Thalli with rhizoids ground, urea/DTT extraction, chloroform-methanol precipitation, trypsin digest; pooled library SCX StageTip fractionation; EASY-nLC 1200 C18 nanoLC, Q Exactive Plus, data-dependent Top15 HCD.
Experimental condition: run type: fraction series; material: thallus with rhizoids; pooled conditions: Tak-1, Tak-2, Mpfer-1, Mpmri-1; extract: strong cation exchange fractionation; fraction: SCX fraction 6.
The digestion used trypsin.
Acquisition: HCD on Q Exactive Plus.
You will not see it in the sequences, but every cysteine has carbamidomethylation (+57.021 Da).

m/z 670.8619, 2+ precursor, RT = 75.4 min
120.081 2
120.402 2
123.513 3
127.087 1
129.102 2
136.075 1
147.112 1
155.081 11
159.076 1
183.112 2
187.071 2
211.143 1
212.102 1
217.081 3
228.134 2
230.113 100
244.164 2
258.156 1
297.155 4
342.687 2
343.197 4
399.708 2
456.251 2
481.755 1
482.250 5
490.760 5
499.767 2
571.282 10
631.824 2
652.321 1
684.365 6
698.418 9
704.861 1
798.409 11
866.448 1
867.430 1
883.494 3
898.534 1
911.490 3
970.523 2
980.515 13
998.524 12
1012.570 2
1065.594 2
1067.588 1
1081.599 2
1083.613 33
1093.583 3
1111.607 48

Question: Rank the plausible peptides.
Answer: RTPTDINISLPGG
Conf.: 99%

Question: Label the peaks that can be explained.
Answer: 230.11 = y3, 1111.61 = b10, 1083.61 = a10, 980.52 = b9-H2O, 998.52 = b9, 155.08 = PG internal, 798.41 = b7, 571.28 = b5, 684.37 = b6, 490.76 = b9-H2O 2+, 343.20 = y4, 911.49 = b8, 883.49 = a8, 217.08 = TD internal, 399.71 = b7 2+, 342.69 = b6 2+, 499.77 = b9 2+, 456.25 = b4, 970.52 = a9, 228.13 = IN internal, 127.09 = PG-CO internal, 212.10 = y3-H2O, 211.14 = LP internal, 258.16 = b2

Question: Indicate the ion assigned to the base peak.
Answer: The peak at m/z 230.113 belongs to y3, i.e. the last 3 residues (PGG), charge 1+.